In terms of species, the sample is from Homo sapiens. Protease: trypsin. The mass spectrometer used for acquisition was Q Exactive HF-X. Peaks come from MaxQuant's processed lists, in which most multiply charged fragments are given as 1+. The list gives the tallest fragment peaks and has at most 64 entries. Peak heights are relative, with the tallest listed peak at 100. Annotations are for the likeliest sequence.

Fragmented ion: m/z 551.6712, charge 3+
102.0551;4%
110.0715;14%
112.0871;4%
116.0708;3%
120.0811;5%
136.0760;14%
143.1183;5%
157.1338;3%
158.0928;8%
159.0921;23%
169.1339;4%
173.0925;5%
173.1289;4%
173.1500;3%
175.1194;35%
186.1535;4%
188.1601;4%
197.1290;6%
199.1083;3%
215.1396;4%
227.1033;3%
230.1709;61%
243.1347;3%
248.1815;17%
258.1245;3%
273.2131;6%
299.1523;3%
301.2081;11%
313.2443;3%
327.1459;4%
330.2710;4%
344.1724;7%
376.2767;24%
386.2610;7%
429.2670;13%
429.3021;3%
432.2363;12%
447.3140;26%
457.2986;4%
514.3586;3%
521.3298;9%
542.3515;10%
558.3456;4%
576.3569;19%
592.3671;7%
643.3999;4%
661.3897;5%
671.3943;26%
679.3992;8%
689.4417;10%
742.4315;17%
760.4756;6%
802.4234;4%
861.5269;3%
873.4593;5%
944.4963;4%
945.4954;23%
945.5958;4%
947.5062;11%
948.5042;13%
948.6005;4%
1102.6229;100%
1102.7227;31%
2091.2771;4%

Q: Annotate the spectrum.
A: 102.0551 (imm. E) | 136.0760 (imm. Y) | 230.1709 (tag ion) | 376.2767 (y1) | 429.3021 (y2-H2O) | 447.3140 (y2) | 521.3298 (b2) | 558.3456 (y3-H2O) | 576.3569 (y3) | 592.3671 (b3) | 661.3897 (b4-H2O) | 679.3992 (b4) | 689.4417 (y4) | 760.4756 (y5) | 861.5269 (y6)

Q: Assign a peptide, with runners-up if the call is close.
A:
1. YK[+229.1629]ASITALEAK[+229.1629]	firm, 99%

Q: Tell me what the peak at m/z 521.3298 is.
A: The signal at m/z 521.3298 is annotated b2: the first 2 residues (YK), charge 1+.